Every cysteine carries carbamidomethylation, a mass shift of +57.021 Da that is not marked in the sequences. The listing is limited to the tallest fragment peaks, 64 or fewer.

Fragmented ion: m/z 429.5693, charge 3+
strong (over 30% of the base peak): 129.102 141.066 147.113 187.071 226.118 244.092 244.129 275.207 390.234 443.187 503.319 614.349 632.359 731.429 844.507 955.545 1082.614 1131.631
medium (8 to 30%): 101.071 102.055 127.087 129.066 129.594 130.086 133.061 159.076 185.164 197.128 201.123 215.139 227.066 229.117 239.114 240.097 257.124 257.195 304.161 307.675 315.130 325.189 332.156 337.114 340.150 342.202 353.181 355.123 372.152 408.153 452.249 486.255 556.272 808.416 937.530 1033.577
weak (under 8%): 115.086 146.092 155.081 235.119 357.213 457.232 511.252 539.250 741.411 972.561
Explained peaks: 147.11 = y1 +K, 275.21 = y2 +K, 390.23 = y3 +D, 503.32 = y4 +I, 632.36 = y5 +E, 731.43 = y6 +V, 844.51 = y7 +L, 187.07 = b2 +AD, 315.13 = b3 +Q, 443.19 = b4 +Q, 556.27 = b5 +L, 129.10 = y1-H2O, 130.09 = y1-NH3, 257.20 = y2-H2O, 129.59 = y2-NH3(2+), 614.35 = y5-H2O, 307.68 = y5-H2O(2+), 357.21 = y6-H2O(2+), 955.55 = y8-NH3, 1082.61 = y9-H2O, 539.25 = b5-NH3, 159.08 = a2, 201.12 = internal VE-CO, 229.12 = internal VE, 244.09 = internal DQ, 244.13 = internal DK, 257.12 = internal QQ, 342.20 = internal LVE, 372.15 = internal DQQ, 457.23 = internal VEID, 486.26 = internal EIDK, 101.07 = imm. Q, 102.06 = imm. E
Assignment: ADQQLVEIDKK (near certain, 99%)
Modified residues: none
Formula: C55H95N15O20
Calculated monoisotopic mass: 1285.6878 Da
Mass error: -1.3 ppm
Intensity explained: 69%
Cleavages seen: 9 of 10
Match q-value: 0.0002
Neutral mass: 1285.686 Da
Order taken from the database: A1-D2

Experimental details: Proteins were digested with trypsin. The peptides were measured on Orbitrap Fusion Lumos.